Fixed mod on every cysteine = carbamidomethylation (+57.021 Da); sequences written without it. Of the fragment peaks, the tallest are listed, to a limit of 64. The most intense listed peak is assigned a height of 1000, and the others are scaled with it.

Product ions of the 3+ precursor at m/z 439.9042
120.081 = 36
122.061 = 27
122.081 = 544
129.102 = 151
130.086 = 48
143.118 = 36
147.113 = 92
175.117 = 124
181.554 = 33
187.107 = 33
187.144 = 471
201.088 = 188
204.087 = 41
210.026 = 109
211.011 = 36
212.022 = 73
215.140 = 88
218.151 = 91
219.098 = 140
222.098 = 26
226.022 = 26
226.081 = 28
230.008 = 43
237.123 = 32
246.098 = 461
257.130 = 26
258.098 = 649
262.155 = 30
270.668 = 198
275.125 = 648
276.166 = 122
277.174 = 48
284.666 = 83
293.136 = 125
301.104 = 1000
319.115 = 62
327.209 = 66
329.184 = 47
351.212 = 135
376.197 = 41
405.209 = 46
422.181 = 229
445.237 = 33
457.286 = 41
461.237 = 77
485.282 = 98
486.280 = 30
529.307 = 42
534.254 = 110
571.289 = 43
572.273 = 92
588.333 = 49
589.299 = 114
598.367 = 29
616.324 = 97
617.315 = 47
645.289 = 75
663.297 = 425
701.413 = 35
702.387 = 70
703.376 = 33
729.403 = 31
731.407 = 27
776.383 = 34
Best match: RKAEMLQNEAK, probable
Modified residues: none; Error: +2.8 ppm; Bond coverage: 6 of 10; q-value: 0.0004; Protein match: Laminin subunit beta-1 (LAMB1, P07942)
What each peak is:
147.113	y_1
218.151	y_2
461.237	y_4
589.299	y_5
702.387	y_6
485.282	b_4
616.324	b_5
729.403	b_6
129.102	y_1-H2O
130.086	y_1-NH3
329.184	y_3-H2O
571.289	y_5-H2O
572.273	y_5-NH3
457.286	a_4
588.333	a_5
701.413	a_6

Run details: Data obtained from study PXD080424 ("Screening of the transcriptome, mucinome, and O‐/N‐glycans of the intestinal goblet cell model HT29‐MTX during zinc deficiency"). The biological material was derived from Homo sapiens. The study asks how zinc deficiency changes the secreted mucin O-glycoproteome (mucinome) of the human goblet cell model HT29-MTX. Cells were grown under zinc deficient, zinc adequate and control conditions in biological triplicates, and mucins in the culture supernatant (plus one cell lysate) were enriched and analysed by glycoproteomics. Proteins were cut into peptides with trypsin. Data were collected with HCD fragmentation on Orbitrap Eclipse.